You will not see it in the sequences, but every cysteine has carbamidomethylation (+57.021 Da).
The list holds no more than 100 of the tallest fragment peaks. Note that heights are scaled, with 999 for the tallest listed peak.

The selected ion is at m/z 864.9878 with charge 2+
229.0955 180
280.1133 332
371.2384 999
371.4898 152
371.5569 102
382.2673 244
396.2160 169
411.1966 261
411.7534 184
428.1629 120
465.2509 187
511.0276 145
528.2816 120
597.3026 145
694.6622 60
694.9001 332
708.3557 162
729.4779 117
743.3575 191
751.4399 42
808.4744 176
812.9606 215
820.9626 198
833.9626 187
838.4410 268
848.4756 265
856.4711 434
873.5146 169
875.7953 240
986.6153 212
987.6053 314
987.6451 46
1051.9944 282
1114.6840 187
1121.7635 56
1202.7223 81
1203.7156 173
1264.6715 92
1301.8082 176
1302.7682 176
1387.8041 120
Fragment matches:
| m/z | ion |
|---|---|
| 371.2384 | y3 |
| 873.5146 | y7 |
| 986.6153 | y8 |
| 1114.6840 | y10 |
| 1387.8041 | y13 |
| 229.0955 | b2 |
| 528.2816 | b5 |
| 743.3575 | b8 |
| 411.1966 | b4-18 |
| 597.3026 | b6-18 |
| 838.4410 | b9-18 |
| 856.4711 | precursor-17^2+ |
Likeliest peptide: NNISVSGALFNKLPVR (70%); alternatively something else (30%)
Precursor neutral mass: 1727.961 Da

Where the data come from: Sample from Flavobacterium johnsoniae. Protein digestion was performed with trypsin. For these measurements the instrument was timsTOF Pro.